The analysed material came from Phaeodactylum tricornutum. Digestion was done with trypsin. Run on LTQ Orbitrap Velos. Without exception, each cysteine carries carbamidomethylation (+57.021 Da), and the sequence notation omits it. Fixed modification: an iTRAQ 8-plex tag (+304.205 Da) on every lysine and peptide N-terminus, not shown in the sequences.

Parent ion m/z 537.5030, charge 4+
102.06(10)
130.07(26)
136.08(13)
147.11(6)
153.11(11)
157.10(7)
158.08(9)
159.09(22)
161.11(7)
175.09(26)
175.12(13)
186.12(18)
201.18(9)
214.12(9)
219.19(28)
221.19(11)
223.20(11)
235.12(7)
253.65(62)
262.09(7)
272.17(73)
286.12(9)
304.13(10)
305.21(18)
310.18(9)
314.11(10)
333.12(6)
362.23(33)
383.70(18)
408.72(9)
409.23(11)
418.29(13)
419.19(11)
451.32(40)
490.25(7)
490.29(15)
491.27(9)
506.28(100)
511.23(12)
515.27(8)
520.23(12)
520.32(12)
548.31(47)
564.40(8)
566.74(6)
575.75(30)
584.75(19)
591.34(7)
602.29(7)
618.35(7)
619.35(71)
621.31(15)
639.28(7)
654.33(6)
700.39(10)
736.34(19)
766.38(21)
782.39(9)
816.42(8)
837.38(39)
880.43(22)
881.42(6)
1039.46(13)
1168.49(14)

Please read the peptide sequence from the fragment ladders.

Neutral precursor mass: 2145.983 Da, from m/z 537.5030 at charge 4+.

The y-ion series, read from the C-terminus, with a start of 19.018 (water plus a proton):
y1 175.12: +156.10 = R
y2 272.17: +97.05 = P
y3 409.23: +137.06 = H
y4 506.28: +97.05 = P
y5 621.31: +115.03 = D
y6 736.34: +115.03 = D
y7 837.38: +101.04 = T
y? 1039.46: +202.08 = possibly A + M, or T + T (order not shown)
y? 1168.49: +129.03 = E
Subtracting the last y ion from MH+: 978.50 = unidentified residues

Here is the b series, read from the N-terminus and starting from a proton (1.007):
b1 362.23: +361.22 = G with the terminal +304.21
b2 548.31: +186.08 = W
b3 619.35: +71.04 = A
b4 766.38: +147.03 = M(+15.99)
b5 880.43: +114.05 = N

Between the cleavages of b 880.43 and y 1168.49, by the precursor mass: 99.08 = V

Reading, N- to C-terminus: GWAM[Oxidation]NVE<202.08>TDDPHPR (unresolved stretches are given as masses).

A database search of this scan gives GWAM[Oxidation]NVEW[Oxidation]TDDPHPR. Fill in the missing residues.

202.08: W[Oxidation], 202.074 by calculation
The whole peptide comes to 2145.984 Da, against 2145.983 measured.

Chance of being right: 90%
Peak labels:
- y1, 175.12
- y2, 272.17
- y3, 409.23
- y4, 506.28
- y4(2+), 253.65
- y5, 621.31
- y6, 736.34
- y7, 837.38
- y7(2+), 419.19
- y8, 1039.46
- y8(2+), 520.23
- y9, 1168.49
- y9(2+), 584.75
- b1, 362.23
- b2, 548.31
- b3, 619.35
- b4, 766.38
- b5, 880.43
- y8-H2O(2+), 511.23
- y9-H2O(2+), 575.75
- a2, 520.32
- NV-CO internal, 186.12
- NV internal, 214.12
- PH internal, 235.12
- M[Oxidation]N internal, 262.09
- W[Oxidation]T-H2O internal, 286.12
- W[Oxidation]T internal, 304.13
- AM[Oxidation]N internal, 333.12
- immonium E, 102.06
- immonium W, 159.09
- cleaved tag, 305.21